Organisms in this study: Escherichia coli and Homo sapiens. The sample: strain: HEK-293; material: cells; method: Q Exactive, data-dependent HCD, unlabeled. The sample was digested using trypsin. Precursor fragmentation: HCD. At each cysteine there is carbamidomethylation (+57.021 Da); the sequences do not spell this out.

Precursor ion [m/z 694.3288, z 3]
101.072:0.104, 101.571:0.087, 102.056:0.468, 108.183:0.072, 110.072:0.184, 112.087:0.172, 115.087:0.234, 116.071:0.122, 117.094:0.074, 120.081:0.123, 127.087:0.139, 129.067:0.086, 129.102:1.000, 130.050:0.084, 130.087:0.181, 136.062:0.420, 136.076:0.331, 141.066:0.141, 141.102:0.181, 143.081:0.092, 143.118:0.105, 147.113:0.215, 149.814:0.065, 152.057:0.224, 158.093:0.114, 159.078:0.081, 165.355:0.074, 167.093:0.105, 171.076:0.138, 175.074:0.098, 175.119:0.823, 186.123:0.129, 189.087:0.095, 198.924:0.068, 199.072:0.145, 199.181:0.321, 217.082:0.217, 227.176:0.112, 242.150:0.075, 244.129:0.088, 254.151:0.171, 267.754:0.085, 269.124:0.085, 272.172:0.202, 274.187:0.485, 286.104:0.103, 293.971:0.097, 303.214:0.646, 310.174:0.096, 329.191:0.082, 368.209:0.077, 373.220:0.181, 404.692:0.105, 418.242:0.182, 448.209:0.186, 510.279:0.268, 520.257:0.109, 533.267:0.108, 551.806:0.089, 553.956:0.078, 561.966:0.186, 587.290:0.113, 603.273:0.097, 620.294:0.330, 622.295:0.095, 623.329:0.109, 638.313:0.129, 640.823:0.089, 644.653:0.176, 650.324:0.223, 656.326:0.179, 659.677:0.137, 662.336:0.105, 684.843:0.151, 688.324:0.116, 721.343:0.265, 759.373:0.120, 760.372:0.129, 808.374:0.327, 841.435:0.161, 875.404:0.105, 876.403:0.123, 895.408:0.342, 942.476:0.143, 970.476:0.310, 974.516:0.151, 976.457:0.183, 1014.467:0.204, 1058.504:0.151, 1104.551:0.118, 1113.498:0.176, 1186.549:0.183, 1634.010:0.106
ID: LLAREEEESESSTSDDKR (0.99)
Molecular formula: C82H137N25O38
Theoretical neutral mass: 2079.9556 Da
Precursor error: +4.3 ppm
Matched intensity: 33%
Backbone bonds with an ion: 11 of 17
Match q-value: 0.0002
Source protein: Transcription termination factor 4, mitochondrial (MTERF4, Q7Z6M4)
Taxon: Homo sapiens
Measured neutral mass: 2079.965 Da
Order taken from the database: A3-E7, S9-E10
Interpreted peaks:
102.056,imm(E)
112.087,imm(R-NH3)
158.093,y(1)-NH3
175.119,y(1)
199.181,a(2)
227.176,b(2)
303.214,y(2)
404.692,y(7) 2+
418.242,y(3)
448.209,y(8) 2+
520.257,b(9)-H2O 2+
533.267,y(4)
603.273,y(5)-NH3
620.294,y(5)
688.324,prec-H2O 3+
721.343,y(6)
808.374,y(7)
841.435,b(7)
895.408,y(8)
970.476,b(8)
1186.549,b(10)